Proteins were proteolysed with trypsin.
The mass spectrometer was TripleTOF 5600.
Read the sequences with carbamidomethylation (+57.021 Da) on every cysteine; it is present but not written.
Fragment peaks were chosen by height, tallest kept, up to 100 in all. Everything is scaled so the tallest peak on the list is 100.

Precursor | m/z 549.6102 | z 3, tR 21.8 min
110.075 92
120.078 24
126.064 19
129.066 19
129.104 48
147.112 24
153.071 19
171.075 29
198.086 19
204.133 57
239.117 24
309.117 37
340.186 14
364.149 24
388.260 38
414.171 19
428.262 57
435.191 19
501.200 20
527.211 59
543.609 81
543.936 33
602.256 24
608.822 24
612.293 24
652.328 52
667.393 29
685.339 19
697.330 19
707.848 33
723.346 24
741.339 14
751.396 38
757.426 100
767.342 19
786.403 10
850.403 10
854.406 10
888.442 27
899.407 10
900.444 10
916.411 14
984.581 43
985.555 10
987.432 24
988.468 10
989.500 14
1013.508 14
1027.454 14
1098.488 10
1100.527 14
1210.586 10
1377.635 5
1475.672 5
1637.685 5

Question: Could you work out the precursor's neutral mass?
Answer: 1645.809 Da. Working: subtract the proton mass 1.00728 from the m/z, then multiply by 3.

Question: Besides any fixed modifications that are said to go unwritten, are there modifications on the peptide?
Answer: No.

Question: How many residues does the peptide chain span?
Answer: Its length is 16 residues.

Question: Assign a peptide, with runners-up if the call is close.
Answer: QSQSGGLTHTFDAIGK [confident, 99%]

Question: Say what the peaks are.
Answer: 120.078 is imm F; 147.112 is y_1; 198.086 is b_2-18; 204.133 is y_2; 364.149 is internal-TFD; 388.260 is y_4; 527.211 is b_6-18; 543.609 is prec-18^3+; 543.936 is prec-17^3+; 608.822 is y_12^2+; 652.328 is y_13^2+; 707.848 is y_14-17^2+; 741.339 is b_8-18; 751.396 is y_7; 888.442 is y_8; 989.500 is y_9

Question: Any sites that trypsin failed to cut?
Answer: No missed sites.

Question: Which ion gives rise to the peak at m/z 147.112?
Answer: That's y_1 at m/z 147.112, in other words the last residue (K), charge 1+.

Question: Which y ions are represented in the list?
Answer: y1, y2, y4, y7, y8, y9, y12 and y13.

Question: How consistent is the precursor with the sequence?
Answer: The calculated m/z comes out at 549.6093, for an error of +1.7 ppm.